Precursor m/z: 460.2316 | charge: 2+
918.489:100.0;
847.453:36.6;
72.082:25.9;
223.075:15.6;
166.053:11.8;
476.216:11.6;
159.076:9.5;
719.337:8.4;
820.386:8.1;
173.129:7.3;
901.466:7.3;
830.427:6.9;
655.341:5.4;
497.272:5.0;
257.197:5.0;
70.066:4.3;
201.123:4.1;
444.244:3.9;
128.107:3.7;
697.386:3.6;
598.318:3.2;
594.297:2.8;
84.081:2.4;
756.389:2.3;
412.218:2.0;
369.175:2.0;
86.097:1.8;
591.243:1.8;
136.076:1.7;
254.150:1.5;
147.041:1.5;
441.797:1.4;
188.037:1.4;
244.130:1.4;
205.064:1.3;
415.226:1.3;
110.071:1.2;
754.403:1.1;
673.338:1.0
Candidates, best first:
1) VTKDPGVGM[+15.9949]: secure
Modified residues: oxidation on M9; Formula: C38H66N10O14S; Precursor error: +0.6 ppm; Bond coverage: 7 of 8; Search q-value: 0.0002; Protein: Integrator complex subunit 15 (INTS15, Q96N11); Residues: 271-279; Precursor neutral mass: 918.449 Da; Residues the ladder does not order: P5-G6
Identified fragments: 72.082 = immonium V; 223.075 = y2; 166.053 = y1; 476.216 = y5; 159.076 = y2-CH4SO; 719.337 = y7; 820.386 = y8; 173.129 = a2; 655.341 = y7-CH4SO; 70.066 = immonium P; 201.123 = b2; 444.244 = b4; 697.386 = b7; 598.318 = b6; 84.081 = immonium K-NH3; 756.389 = y8-CH4SO; 412.218 = y5-CH4SO; 369.175 = int DPGV; 591.243 = y6; 254.150 = int PGV; 205.064 = y2-H2O; 754.403 = b8

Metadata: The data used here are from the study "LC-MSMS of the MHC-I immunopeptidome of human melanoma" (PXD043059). Origin (species): Homo sapiens. Enzyme: none (no digestion step). MS instrument: orbitrap.